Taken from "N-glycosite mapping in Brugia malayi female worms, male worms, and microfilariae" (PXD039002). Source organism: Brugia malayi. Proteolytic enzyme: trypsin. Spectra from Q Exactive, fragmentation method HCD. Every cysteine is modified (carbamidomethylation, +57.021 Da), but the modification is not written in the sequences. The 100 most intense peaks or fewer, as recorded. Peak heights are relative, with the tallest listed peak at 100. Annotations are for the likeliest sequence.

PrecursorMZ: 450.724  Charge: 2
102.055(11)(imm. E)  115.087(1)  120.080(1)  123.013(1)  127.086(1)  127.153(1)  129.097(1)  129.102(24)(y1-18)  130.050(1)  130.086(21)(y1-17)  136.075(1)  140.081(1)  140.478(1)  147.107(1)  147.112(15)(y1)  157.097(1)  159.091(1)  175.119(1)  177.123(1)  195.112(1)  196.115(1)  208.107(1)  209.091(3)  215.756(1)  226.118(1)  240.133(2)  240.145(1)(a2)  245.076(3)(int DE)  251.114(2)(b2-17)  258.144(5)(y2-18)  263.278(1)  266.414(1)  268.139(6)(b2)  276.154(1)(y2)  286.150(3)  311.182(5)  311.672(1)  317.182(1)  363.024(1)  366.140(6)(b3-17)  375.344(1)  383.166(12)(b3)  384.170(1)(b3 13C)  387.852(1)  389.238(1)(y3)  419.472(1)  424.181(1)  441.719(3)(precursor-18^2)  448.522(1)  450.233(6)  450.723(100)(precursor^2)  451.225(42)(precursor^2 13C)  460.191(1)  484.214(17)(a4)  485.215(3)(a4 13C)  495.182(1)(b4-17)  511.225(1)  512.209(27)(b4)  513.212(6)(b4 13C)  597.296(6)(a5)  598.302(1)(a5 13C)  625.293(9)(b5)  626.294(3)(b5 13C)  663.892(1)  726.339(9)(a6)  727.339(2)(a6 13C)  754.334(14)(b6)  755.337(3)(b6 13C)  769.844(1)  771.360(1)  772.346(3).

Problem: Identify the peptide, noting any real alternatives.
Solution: [-17.0265]-QRDELEK - confident

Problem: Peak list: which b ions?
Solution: b2, b3, b4, b5 and b6.

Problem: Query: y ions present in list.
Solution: y1, y2 and y3.